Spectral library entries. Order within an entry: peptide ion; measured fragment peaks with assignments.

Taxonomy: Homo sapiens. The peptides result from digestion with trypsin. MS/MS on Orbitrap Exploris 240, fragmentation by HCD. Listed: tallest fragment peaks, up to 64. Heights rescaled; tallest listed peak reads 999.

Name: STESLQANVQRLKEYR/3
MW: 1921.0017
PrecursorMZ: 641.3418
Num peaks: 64
101.07 58 imm(Q)
102.06 161 imm(E)
110.07 140
116.07 430
120.08 167
129.07 47
129.10 305
129.92 48
136.08 95 imm(Y)
143.08 335
147.11 104
159.08 91
161.09 347 a2
162.76 77
171.08 382 b2-18
172.59 47
175.12 187 y1
187.07 86
187.14 50
189.09 378 b2
199.07 74 internal ES-18
203.10 108 internal TE-28
210.76 48
217.08 76 internal ES
220.98 50
231.10 48 internal TE
272.12 52
295.56 47
300.12 174 b3-18
312.16 50
318.13 52 b3
338.18 416 y2
387.15 55 b4-18
389.96 49
405.16 64 b4
424.25 53
476.72 57
482.23 48
508.27 53
546.32 47 y8(2+)
567.31 52
572.65 103
573.31 108
595.31 59 y4
603.34 154 y9(2+)
608.99 48
613.01 74
630.85 63
638.86 476 y10(2+)
651.08 69
694.37 189 y11-17(2+)
702.89 717 y11(2+)
704.39 70
750.92 88 y12-17(2+)
759.43 338 y12(2+)
785.90 62
788.43 59
794.43 146 y13-17(2+)
802.95 999 y13(2+)
811.47 79
858.46 153 y14-18(2+)
859.95 88
867.47 983 y14(2+)
867.82 62
Probability correct: 0.99

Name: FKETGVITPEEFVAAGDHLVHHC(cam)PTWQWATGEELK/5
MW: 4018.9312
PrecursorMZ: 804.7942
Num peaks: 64
101.07 102 imm(Q)
102.05 121 imm(E)
110.07 299 imm(H)
120.08 578 imm(F)
129.10 827 y1-18
130.07 399
130.09 117 y1-17
136.08 142
147.11 204 y1
159.09 999 imm(W)
199.11 373 internal TP
201.12 113
215.14 171 internal IT
227.10 447 internal PE
260.20 220 y2
276.17 196 b2
334.14 118
356.14 398 internal PEE
371.23 144 y3-18
387.19 193 internal ETGV
389.24 101 y3
405.21 185 b3
438.75 189 b8(2+)
503.21 212 internal PEEF
515.28 132
522.26 100 y9-18(2+)
543.28 100 b10-17(2+)
575.30 370 y5
602.28 122
662.35 699 b6
664.35 143
676.35 805 y6
723.35 108 y12(2+)
738.68 119
747.39 761 y7
757.41 110
763.40 200
775.43 538 b7
777.43 117
782.87 111
787.12 109
787.37 141
858.48 133 b8-18
876.48 440 b8
919.44 103
931.11 145
933.47 579 y8
940.43 113 y15(2+)
967.78 103
968.13 110
1030.17 156
1030.48 108
1043.49 175
1048.83 158 y27(3+)
1049.16 359 y27(3+) 13C
1061.51 132
1065.56 160
1106.50 164
1115.53 109 b29(3+)
1178.63 124
1201.05 107
1272.11 196 y22(2+)
1445.71 137 y12
1446.73 122
Probability correct: 0.99